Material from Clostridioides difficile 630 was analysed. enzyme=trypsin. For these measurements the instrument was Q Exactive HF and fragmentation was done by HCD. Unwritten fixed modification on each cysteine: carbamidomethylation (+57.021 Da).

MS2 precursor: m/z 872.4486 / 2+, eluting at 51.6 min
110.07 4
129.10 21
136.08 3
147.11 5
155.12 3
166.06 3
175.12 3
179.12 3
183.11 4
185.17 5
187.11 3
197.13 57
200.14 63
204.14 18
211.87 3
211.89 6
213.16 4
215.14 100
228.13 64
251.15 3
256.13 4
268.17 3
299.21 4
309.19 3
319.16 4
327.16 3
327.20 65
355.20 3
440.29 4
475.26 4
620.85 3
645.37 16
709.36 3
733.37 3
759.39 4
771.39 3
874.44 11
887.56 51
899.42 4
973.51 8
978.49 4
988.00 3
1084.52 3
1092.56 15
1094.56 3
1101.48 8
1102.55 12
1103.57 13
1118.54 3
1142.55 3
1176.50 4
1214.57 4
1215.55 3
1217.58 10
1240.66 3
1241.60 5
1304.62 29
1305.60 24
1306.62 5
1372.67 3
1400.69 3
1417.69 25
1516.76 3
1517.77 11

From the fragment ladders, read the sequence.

Since the precursor at m/z 872.4486 has charge 2+, its neutral mass is 1742.883 Da.

In the y series, reading runs from the C-terminus and begins at water plus a proton (19.018):
y1 147.11: +128.09 = K
y2 204.14: +57.03 = G
y3 319.16: +115.02 = D
y4 475.26: +156.10 = R
y6 645.37: +170.11 = tentatively A + V, or G + L/I, order unknown
y8 874.44: +229.07 = tentatively D + N, order unknown
y9 973.51: +99.07 = V
y10 1102.55: +129.04 = E
y11 1217.58: +115.03 = D
y12 1304.62: +87.04 = S
y13 1417.69: +113.07 = L/I
y14 1516.76: +99.07 = V
From the last y ion up to MH+: 227.13 = tentatively A + R, or L/I + N, or Q + V, order unknown

Series: b; read from: N-terminus; start: a proton (1.007):
b2 228.13: +227.12 = tentatively A + R, or L/I + N, or Q + V, order unknown
b3 327.20: +99.07 = V
b4 440.29: +113.09 = L/I
b? 771.39: +331.10 = an open gap

So far the sequence reads <227.12>VLSDEV<229.07><170.11>RDGK, with masses in place of the unread parts. L = Leu or Ile.

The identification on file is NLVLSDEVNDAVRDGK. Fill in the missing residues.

Gap 227.12 -> NL (227.127)
Gap 229.07 -> ND (229.070)
Gap 170.11 -> AV (170.106)
Peptide mass: 1742.880 Da (calculated).

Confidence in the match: 0.99
Fragment matches: 147.11 (y1) | 204.14 (y2) | 319.16 (y3) | 475.26 (y4) | 645.37 (y6) | 874.44 (y8) | 973.51 (y9) | 1102.55 (y10) | 1217.58 (y11) | 1304.62 (y12) | 1417.69 (y13) | 709.36 (y13^2) | 1516.76 (y14) | 228.13 (b2) | 327.20 (b3) | 440.29 (b4) | 771.39 (b7) | 129.10 (y1-H2O) | 187.11 (y2-NH3) | 309.19 (b3-H2O) | 200.14 (a2) | 299.21 (a3) | 185.17 (LV-CO internal) | 213.16 (LV internal)